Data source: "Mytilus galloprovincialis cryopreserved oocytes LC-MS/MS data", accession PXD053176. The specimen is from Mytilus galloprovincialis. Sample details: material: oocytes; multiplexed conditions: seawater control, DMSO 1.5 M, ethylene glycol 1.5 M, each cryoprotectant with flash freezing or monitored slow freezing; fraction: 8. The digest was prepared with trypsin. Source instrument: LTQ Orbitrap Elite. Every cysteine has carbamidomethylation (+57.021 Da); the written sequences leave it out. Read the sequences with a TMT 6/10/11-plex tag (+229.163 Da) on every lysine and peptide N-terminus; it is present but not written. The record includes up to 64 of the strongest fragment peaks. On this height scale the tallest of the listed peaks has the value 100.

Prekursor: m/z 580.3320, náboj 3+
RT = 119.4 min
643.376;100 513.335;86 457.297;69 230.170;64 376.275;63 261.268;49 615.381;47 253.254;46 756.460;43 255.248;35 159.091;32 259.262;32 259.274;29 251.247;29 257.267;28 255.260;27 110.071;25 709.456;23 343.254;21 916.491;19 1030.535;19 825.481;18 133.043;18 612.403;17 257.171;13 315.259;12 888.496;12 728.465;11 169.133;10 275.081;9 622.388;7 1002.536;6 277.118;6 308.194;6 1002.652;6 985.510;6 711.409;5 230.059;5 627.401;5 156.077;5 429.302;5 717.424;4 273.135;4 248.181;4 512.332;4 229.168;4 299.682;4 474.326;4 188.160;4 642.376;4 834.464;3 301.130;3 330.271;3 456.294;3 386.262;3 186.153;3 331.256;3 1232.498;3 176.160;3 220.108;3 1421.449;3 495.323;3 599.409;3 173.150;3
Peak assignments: 376.275 -> y(1) +K | 513.335 -> y(2) +H | 257.171 -> y(2)++ | 612.403 -> y(3) +V | 709.456 -> y(4) +P | 343.254 -> b(1) +I | 457.297 -> b(2) +N | 643.376 -> b(3) +W | 756.460 -> b(4) +L | 916.491 -> b(5) +C | 1030.535 -> b(6) +N | 495.323 -> y(2)-H2O | 315.259 -> a(1) | 429.302 -> a(2) | 615.381 -> a(3) | 728.465 -> a(4) | 888.496 -> a(5) | 1002.536 -> a(6) | 273.135 -> int NW-CO | 275.081 -> int CN | 301.130 -> int NW | 110.071 -> Imm-H | 133.043 -> Imm-C(cam) | 159.091 -> Imm-W | 230.170 -> whole tag
Plausible peptides: {"INWLCNPVHK": 0.99}
Mass error: -0.7 ppm | Intensity explained: 63% | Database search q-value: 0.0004 | Species: Mytilus galloprovincialis